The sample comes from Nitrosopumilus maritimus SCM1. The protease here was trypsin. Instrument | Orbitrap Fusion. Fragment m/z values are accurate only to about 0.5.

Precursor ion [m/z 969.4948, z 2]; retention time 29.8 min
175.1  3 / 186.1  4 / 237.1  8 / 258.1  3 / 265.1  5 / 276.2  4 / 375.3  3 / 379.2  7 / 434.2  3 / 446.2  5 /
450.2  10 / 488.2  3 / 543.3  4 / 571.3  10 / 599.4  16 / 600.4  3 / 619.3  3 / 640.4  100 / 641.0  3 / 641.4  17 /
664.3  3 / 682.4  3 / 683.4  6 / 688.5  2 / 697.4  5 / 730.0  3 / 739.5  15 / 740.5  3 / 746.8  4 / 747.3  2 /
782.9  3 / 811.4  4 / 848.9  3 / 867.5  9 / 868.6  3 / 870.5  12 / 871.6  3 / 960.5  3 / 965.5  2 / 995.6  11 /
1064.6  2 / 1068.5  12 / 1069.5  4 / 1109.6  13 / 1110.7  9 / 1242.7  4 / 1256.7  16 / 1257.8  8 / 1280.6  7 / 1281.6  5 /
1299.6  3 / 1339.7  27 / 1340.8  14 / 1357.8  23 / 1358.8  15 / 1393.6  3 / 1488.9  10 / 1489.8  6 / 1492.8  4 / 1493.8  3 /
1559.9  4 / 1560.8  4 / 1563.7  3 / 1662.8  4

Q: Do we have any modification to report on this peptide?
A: No.

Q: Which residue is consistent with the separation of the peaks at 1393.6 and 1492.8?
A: Between the peaks lies a gap of 99.2, matching valine (V), for which the residue mass is 99.1.

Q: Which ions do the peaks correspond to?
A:
| m/z | ion |
|---|---|
| 258.1 | y2-H2O |
| 276.2 | y2 |
| 375.3 | y3 |
| 434.2 | a4 |
| 446.2 | y4 |
| 571.3 | a5 |
| 599.4 | b5 |
| 600.4 | b5 13C |
| 640.4 | y6-H2O |
| 697.4 | b12++ |
| 730.0 | y13-H2O++ |
| 848.9 | y15++ |
| 870.5 | y8 |
| 871.6 | y8 13C |
| 960.5 | parent-H2O++ |
| 1068.5 | b9 |
| 1069.5 | b9 13C |
| 1242.7 | y11 |
| 1280.6 | b11 |
| 1281.6 | b11 13C |
| 1339.7 | y12 |
| 1340.8 | y12 13C |
| 1393.6 | b12 |
| 1492.8 | b13 |
| 1493.8 | b13 13C |
| 1563.7 | b14 |
| 1662.8 | b15 |

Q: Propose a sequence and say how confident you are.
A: IQGYHPWADPDIVAVEK (prob. 99%)

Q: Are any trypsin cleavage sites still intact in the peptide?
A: No missed cleavages.